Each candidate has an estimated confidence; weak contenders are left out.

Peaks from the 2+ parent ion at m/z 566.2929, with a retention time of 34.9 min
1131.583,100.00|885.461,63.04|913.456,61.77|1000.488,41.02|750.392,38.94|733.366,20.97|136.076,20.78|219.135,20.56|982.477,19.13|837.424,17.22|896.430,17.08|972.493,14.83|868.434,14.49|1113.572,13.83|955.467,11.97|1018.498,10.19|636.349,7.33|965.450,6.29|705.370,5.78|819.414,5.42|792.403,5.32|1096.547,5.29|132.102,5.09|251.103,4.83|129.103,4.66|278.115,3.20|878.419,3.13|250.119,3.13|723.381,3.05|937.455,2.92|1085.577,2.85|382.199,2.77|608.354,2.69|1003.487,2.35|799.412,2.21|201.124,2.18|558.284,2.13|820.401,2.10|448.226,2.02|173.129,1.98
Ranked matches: {"KRSTYNYSL": "99%"}
Elemental formula: C50H78N14O16 | Precursor mass error: -0.7 ppm | Matched intensity: 79% | Backbone bonds with an ion: 5 of 8 | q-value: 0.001
Fragment assignments:
132.102	y1
136.076	imm. Y
201.124	y2-H2O
219.135	y2
250.119	internal YN-CO
251.103	internal YS
278.115	internal YN
382.199	y3
448.226	b7-H2O^2+
608.354	a5
636.349	b5
733.366	b6-NH3
750.392	b6
885.461	a7
896.430	b7-NH3
913.456	b7
972.493	a8
982.477	b8-H2O
1000.488	b8
1003.487	y8
1131.583	parent

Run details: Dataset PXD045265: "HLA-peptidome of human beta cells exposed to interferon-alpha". The sample is from Homo sapiens. Experimental condition: strain: ECN90 beta-cell line; material: pancreatic beta cells; treatment: interferon-alpha; fraction: odd HPLC fractions pool. The workflow contained no protease digestion step. Spectra were acquired on Q Exactive HF.